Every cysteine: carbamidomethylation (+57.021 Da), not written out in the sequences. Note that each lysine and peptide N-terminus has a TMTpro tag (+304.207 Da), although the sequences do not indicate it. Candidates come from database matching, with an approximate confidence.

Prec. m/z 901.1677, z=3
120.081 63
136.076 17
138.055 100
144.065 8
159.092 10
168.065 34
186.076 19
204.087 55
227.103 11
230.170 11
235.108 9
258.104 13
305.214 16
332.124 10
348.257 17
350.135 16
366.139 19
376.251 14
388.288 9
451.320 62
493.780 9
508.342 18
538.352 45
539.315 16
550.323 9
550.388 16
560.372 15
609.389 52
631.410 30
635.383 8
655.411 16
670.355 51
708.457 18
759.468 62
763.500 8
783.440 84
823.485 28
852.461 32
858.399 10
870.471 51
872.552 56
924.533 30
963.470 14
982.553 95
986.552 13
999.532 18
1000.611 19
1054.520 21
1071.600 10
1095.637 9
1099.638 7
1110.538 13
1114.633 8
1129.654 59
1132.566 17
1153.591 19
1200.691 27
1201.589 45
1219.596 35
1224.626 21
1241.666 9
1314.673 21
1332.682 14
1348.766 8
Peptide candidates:
  AALAQLQEAFQMIPTEFGK [0.99]
PTMs: only the fixed ones
Mass error: +0.2 ppm
Protein: Perilipin 4 (Plin4, M0R7S5)
Position in protein: 1311-1329
Protein's organism: Rattus norvegicus
Neutral mass: 2700.481 Da
Fragment matches: [(120.081, "F immonium"), (305.214, "tag ion"), (348.257, "a_1"), (376.251, "b_1"), (451.320, "y_1"), (508.342, "y_2"), (539.315, "y_7-H2O^2"), (560.372, "b_3"), (631.410, "b_4"), (655.411, "y_3"), (759.468, "b_5"), (872.552, "b_6"), (982.553, "y_6"), (1000.611, "b_7"), (1095.637, "y_7"), (1129.654, "b_8"), (1200.691, "b_9")]

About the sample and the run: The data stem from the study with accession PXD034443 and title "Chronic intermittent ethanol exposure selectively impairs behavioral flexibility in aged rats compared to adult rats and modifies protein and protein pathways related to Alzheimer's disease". The sample material stems from Rattus norvegicus. Conditions of this sample: material: hippocampus; time: young adult (8 weeks old at start); tmt mix: ethanol gavage and water gavage rats; fraction: 18. The protease here was trypsin. Acquisition instrument: Q Exactive HF.